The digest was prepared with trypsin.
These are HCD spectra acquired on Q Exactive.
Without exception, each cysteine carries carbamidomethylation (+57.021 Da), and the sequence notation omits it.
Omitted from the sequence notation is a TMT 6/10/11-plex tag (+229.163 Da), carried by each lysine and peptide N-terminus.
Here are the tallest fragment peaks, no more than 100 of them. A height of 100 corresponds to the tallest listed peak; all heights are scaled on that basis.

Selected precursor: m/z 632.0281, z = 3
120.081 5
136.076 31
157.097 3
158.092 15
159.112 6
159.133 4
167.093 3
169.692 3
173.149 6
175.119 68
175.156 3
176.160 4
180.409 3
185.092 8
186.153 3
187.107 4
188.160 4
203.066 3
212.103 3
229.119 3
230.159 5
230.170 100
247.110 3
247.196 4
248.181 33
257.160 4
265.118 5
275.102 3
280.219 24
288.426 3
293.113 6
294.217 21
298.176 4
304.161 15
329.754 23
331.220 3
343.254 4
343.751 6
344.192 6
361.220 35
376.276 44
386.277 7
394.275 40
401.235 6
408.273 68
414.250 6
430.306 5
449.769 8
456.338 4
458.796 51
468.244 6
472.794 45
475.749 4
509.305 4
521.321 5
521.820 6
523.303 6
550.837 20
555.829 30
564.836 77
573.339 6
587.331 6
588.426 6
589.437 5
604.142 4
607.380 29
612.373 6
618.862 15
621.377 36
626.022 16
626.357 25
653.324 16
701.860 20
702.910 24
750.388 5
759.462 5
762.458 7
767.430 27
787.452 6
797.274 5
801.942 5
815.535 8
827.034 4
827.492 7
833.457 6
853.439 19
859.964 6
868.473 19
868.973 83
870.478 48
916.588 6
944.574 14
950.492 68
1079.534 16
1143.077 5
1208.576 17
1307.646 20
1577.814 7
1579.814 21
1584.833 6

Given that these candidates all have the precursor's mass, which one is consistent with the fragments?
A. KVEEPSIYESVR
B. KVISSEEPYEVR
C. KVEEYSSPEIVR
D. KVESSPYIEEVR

A.

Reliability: 0.99
Ion assignments: 136.08 -> Imm-Y | 157.10 -> int. PS-CO | 158.09 -> y1-NH3+ | 159.11 -> int. SV-CO | 175.12 -> y1+ | 185.09 -> int. PS | 187.11 -> int. SV | 229.12 -> int. VE | 230.17 -> whole tag | 257.16 -> y2-NH3+ | 265.12 -> int. YE-CO | 275.10 -> int. YE-H2O | 293.11 -> int. YE | 294.22 -> b1++ | 298.18 -> int. PSI | 343.75 -> b2++ | 344.19 -> y3-NH3+ | 361.22 -> y3+ | 408.27 -> b3++ | 472.79 -> b4++ | 475.75 -> y8++ | 521.32 -> b5++ | 521.82 -> b5++ iso1 | 555.83 -> b6-H2O++ | 564.84 -> b6++ | 612.37 -> b7-H2O++ | 621.38 -> b7++ | 626.02 -> p-H2O+++ | 626.36 -> p-NH3+++ | 653.32 -> y5+ | 702.91 -> b8++ | 767.43 -> b9++ | 801.94 -> b10-H2O++ | 815.54 -> b3+ | 853.44 -> y7+ | 916.59 -> a4+ | 944.57 -> b4+ | 950.49 -> y8+ | 1079.53 -> y9+ | 1208.58 -> y10+ | 1307.65 -> y11+